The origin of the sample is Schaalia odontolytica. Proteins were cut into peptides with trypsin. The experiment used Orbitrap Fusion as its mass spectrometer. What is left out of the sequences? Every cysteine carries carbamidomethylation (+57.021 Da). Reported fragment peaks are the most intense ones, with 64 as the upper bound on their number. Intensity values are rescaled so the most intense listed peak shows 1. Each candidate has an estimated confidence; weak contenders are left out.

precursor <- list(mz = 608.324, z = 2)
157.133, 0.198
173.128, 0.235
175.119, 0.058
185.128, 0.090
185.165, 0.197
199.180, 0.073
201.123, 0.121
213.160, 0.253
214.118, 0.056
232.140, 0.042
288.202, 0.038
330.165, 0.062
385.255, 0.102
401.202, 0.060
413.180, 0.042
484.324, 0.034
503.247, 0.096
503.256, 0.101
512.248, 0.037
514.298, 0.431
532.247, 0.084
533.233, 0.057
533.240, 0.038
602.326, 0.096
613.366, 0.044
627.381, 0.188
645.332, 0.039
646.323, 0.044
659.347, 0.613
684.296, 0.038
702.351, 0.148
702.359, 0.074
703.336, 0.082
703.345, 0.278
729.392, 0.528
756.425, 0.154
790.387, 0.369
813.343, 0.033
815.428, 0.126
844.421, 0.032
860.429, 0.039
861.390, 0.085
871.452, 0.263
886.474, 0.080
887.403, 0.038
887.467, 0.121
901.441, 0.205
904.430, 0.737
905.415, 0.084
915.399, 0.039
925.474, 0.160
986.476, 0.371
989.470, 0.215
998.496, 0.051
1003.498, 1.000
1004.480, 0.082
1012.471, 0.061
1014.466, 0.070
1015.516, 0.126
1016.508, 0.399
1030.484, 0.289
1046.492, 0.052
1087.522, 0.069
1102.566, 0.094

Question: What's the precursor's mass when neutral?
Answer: Multiplying (m/z − 1.00728) by 2 gives a neutral mass of 1214.633 Da.

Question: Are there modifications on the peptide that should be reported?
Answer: No.

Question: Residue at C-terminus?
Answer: Arginine, R.

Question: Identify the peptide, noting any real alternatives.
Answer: IVVNMGVGEAAR (90%)

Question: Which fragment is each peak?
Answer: {"y1+": 175.119, "a2+": 185.165, "b2+": 213.160, "int. GVG": 214.118, "y5+": 503.256, "y6+": 602.326, "y7+": 659.347, "y8+": 790.387, "y9-NH3+": 887.403, "y9+": 904.430, "y10-NH3+": 986.476, "y10+": 1003.498, "y11+": 1102.566}

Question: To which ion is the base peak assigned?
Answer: m/z 1003.498 corresponds to y10+, i.e. the last 10 residues (VNMGVGEAAR), charge 1+.